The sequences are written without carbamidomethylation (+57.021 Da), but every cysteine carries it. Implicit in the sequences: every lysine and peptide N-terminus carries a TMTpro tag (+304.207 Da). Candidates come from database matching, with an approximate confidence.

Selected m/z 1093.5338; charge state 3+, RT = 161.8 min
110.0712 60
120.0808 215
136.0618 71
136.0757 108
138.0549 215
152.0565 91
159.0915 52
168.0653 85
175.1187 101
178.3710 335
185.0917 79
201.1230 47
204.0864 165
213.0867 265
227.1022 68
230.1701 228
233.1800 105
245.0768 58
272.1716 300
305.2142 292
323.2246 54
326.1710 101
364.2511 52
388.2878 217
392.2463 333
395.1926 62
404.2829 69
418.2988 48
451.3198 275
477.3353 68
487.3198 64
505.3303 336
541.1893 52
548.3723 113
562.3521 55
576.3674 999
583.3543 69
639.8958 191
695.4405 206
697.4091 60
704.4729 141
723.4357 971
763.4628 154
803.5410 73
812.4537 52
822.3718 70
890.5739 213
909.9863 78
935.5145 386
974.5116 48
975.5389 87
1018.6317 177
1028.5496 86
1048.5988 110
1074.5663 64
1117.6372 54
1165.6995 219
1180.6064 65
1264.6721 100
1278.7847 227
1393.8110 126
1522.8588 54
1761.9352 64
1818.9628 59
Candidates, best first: {"SLAFPDLSEGS(+79.97)S(+79.97)TEDLFQSVKPR": 0.65, "SLAFPDLS(+79.97)EGS(+79.97)STEDLFQSVKPR": 0.10, "SLAFPDLS(+79.97)EGSS(+79.97)TEDLFQSVKPR": 0.10}
Precursor neutral mass: 3277.580 Da
Peak annotations (best match): 175.1187 is y1, 272.1716 is y2, 704.4729 is y3, 803.5410 is y4, 890.5739 is y5, 1018.6317 is y6, 1165.6995 is y7, 583.3543 is y7^2+, 1278.7847 is y8, 639.8958 is y8^2+, 1393.8110 is y9, 697.4091 is y9^2+, 1522.8588 is y10, 812.4537 is y11^2+, 392.2463 is b1, 505.3303 is b2, 576.3674 is b3, 723.4357 is b4, 935.5145 is b6, 1048.5988 is b7, 1264.6721 is b9, 487.3198 is b2-H2O, 364.2511 is a1, 477.3353 is a2, 548.3723 is a3, 695.4405 is a4, 185.0917 is int(PD-CO), 201.1230 is int(LS), 213.0867 is int(PD), 245.0768 is int(ED), 326.1710 is int(PDL), 120.0808 is imm(F), 305.2142 is whole tag

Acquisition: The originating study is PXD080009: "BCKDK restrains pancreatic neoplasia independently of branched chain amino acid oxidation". This sample is of Mus musculus origin. Experimental condition: material: pancreas tissue; extract: phosphopeptide enrichment (Fe-NTA). Digestion protease: trypsin. Instrument: Orbitrap Fusion Lumos; fragmentation: HCD.